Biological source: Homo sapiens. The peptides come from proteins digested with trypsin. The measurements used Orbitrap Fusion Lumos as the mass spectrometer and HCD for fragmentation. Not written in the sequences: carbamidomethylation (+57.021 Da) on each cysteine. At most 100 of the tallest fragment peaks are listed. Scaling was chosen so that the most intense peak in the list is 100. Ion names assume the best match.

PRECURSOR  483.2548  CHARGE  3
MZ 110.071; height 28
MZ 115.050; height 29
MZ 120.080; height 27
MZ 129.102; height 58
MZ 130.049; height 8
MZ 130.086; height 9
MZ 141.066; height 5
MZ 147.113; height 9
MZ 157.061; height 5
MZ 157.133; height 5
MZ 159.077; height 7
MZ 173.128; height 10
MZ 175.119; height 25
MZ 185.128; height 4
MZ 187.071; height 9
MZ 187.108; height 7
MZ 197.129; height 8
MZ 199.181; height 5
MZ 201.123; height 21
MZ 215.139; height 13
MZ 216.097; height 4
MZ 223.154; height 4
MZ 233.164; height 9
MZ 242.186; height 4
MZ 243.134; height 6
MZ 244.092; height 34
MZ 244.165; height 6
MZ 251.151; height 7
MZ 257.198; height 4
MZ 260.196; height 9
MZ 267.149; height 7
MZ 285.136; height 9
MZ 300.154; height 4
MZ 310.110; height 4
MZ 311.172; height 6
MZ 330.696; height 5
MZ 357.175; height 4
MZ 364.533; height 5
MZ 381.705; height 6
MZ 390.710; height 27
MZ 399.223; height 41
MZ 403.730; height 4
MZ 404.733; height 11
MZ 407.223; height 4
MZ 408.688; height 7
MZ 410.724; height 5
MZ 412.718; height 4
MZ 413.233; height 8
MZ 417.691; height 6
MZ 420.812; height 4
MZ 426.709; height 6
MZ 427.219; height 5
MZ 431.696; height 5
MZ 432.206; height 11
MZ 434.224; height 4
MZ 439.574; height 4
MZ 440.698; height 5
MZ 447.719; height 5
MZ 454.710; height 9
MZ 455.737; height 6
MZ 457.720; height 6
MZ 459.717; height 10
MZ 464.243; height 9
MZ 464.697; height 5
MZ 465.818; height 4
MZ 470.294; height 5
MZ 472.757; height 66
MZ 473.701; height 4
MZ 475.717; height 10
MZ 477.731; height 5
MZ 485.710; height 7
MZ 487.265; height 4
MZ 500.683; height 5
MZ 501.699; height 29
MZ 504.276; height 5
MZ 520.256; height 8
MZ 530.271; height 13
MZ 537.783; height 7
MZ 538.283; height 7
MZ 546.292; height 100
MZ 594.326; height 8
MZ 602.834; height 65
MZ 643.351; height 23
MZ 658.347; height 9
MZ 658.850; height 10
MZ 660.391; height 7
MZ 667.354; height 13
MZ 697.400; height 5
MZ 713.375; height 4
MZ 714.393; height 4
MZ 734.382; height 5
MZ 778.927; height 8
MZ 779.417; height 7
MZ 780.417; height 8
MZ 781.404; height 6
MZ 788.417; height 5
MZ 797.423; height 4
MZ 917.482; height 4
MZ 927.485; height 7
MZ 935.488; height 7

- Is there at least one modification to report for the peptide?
  None to report.

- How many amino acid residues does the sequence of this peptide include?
  Length: 12 residues.

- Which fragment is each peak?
  175.119 (y1 +R); 660.391 (y5); 330.696 (y5 2+); 399.223 (y6 2+ +H); 472.757 (y7 2+ +F); 546.292 (y8 2+ +F); 602.834 (y9 2+ +L); 667.354 (y10 2+ +E); 115.050 (b2 +GG); 244.092 (b3 +E); 357.175 (b4 +L); 530.271 (y4-NH3); 643.351 (y5-NH3); 779.417 (y6-H2O); 780.417 (y6-NH3); 390.710 (y6-NH3 2+); 927.485 (y7-NH3); 464.243 (y7-NH3 2+); 537.783 (y8-NH3 2+); 594.326 (y9-NH3 2+); 658.347 (y10-H2O 2+); 658.850 (y10-NH3 2+); 216.097 (a3); 159.077 (int. GE-CO); 173.128 (int. LS-CO); 187.071 (int. GE); 201.123 (int. LS); 215.139 (int. EL-CO); 223.154 (int. HL-CO); 243.134 (int. EL); 251.151 (int. HL); 285.136 (int. FH); 300.154 (int. GEL); 432.206 (int. FFH); 110.071 (imm. H); 120.080 (imm. F); 538.283 (y8-NH3 2+ iso1)

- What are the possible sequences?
  GGELFFHLSRER (99%)

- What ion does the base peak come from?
  m/z 546.292 is assigned as y8 2+, that is, the last 8 residues (FFHLSRER), charge 2+.

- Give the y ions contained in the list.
  y1, y5, y6, y7, y8, y9 and y10.

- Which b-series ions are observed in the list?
  b2, b3 and b4.